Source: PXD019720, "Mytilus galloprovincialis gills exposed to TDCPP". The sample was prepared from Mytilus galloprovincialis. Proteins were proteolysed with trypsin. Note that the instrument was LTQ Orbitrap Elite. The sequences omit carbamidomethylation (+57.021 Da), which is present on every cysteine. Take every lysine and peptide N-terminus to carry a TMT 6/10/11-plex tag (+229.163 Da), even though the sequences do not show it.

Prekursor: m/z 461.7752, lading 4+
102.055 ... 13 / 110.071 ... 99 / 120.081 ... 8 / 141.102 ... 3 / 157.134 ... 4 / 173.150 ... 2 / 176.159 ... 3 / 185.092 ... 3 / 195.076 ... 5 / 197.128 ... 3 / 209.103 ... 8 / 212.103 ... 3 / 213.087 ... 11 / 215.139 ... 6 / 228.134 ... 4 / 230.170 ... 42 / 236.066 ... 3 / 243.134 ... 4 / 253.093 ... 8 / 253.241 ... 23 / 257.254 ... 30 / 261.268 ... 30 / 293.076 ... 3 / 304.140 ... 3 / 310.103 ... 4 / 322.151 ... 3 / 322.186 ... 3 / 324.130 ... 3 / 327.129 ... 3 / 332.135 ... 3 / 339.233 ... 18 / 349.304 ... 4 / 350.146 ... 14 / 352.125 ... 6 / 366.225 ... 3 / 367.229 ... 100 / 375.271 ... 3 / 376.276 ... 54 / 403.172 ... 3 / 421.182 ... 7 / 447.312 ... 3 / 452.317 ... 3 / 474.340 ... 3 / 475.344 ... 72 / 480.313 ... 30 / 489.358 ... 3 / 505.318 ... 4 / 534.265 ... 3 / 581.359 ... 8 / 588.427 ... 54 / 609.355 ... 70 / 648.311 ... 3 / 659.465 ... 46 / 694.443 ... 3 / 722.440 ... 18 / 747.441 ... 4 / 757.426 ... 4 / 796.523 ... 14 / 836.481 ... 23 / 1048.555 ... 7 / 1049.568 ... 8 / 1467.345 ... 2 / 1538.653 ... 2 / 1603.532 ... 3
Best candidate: HLEINPDHAIVK
Reliability: near certain, 99%
Modifications: only the fixed ones
Formula: C78[13C]8H140N20[15N]2O22
Intensity explained: 80%
Bonds covered: 10 of 11
Observed mass: 1843.072 Da
Order taken from the database: P6-D7
Annotation: immonium E at 102.06 | immonium H at 110.07 | PD-CO internal at 185.09 | HA internal at 209.10 | NP internal at 212.10 | PD internal at 213.09 | LE-CO internal at 215.14 | IN internal at 228.13 | tag ion at 230.17 | LE internal at 243.13 | DH internal at 253.09 | HAI internal at 322.19 | DHA internal at 324.13 | NPD internal at 327.13 | a1 at 339.23 | PDH internal at 350.15 | b1 at 367.23 | y1 at 376.28 | PDHA internal at 421.18 | a2 at 452.32 | y2 at 475.34 | b2 at 480.31 | PDHAI internal at 534.27 | a3 at 581.36 | y3 at 588.43 | b3 at 609.36 | y4 at 659.47 | a4 at 694.44 | b4 at 722.44 | y5 at 796.52 | b5 at 836.48 | b7 at 1048.56